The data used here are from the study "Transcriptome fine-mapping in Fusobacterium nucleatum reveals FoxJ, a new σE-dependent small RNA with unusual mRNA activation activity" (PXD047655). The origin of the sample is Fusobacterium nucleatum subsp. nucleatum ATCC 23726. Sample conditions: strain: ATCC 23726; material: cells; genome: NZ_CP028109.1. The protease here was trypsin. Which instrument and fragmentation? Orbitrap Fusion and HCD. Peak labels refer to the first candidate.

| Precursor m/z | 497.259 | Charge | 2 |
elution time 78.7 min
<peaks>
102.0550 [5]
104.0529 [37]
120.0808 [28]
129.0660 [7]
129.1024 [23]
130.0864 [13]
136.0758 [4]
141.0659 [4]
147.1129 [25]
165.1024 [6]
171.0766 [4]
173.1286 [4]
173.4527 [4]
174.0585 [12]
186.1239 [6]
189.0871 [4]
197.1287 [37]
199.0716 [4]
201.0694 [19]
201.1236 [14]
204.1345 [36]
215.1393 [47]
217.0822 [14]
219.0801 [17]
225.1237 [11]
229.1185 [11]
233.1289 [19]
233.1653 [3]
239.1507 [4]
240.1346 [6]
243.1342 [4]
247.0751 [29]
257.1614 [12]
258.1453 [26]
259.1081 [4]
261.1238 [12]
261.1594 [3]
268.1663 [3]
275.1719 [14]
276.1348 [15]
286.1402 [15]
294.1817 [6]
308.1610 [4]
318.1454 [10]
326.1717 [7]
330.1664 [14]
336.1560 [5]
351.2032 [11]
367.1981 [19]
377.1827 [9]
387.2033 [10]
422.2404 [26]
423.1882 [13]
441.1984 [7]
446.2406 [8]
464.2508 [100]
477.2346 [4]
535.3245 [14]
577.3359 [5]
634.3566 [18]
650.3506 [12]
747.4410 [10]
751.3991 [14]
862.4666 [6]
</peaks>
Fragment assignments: 147.1129 y1, 204.1345 y2, 367.1981 y3, 464.2508 y4, 577.3359 y5, 634.3566 y6, 747.4410 y7, 862.4666 y8, 247.0751 b2, 129.1024 y1-H2O, 130.0864 y1-NH3, 186.1239 y2-H2O, 446.2406 y4-H2O, 219.0801 a2, 268.1663 int GLP, 286.1402 int DLG, 318.1454 int PYG, 104.0529 M immonium, 136.0758 Y immonium
Call: MDLGLPYGK [very high]
Chemical formula: C45H72N10O13S; Explained intensity: 43%; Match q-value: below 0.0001; Protein: Acyl-CoA dehydrogenase, C-terminal domain protein (acdA, D5REL3); Residues: 304-312; Protein's organism: Fusobacterium nucleatum; Neutral mass: 992.503 Da
Further peaks fit a co-eluting peptide: ELTDIFQK (2+, m/z 497.27): 243.1342 b2, 275.1719 y2, 422.2404 y3, 535.3245 y4, 650.3506 y5, 751.3991 y6